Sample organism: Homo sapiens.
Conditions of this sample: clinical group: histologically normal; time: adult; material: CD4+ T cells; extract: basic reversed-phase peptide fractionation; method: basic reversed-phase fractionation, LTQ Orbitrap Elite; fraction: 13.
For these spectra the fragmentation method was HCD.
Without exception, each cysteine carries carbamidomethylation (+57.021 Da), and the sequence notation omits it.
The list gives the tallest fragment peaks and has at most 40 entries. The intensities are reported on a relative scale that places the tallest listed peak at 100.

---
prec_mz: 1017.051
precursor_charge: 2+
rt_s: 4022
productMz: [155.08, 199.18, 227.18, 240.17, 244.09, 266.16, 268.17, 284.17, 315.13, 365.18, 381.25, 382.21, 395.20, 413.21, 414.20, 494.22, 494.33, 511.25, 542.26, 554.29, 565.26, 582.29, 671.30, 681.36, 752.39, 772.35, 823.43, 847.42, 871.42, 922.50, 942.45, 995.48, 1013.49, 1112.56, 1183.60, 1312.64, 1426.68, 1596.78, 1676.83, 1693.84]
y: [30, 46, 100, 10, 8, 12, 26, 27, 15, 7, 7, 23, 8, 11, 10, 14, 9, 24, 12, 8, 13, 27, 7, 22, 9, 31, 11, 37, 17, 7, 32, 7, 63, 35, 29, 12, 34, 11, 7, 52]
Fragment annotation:
* 284.17 = y2 +HK
* 413.21 = y3 +E
* 542.26 = y4 +E
* 671.30 = y5 +E
* 772.35 = y6 +T
* 871.42 = y7 +V
* 942.45 = y8 +A
* 1013.49 = y9 +A
* 1112.56 = y10 +V
* 1183.60 = y11 +A
* 1312.64 = y12 +E
* 1426.68 = y13 +N
* 1596.78 = y15 +GI
* 1693.84 = y16 +P
* 847.42 = y16++
* 227.18 = b2 +IL
* 494.33 = b5 +IPG
* 266.16 = y2-H2O
* 395.20 = y3-H2O
* 995.48 = y9-H2O
* 199.18 = a2
* 155.08 = internal-PG
* 244.09 = internal-NE
* 268.17 = internal-IPG
* 315.13 = internal-NEA
* 381.25 = internal-LIPG
* 382.21 = internal-PGIN
* 414.20 = internal-GINE
* 511.25 = internal-PGINE
* 582.29 = internal-PGINEA
Likeliest peptide: ILIPGINEAVAAVTEEEHK - firm
PTMs: none; Protein: Cytosolic non-specific dipeptidase (CNDP2, Q96KP4); Species: Homo sapiens; Neutral mass: 2032.087 Da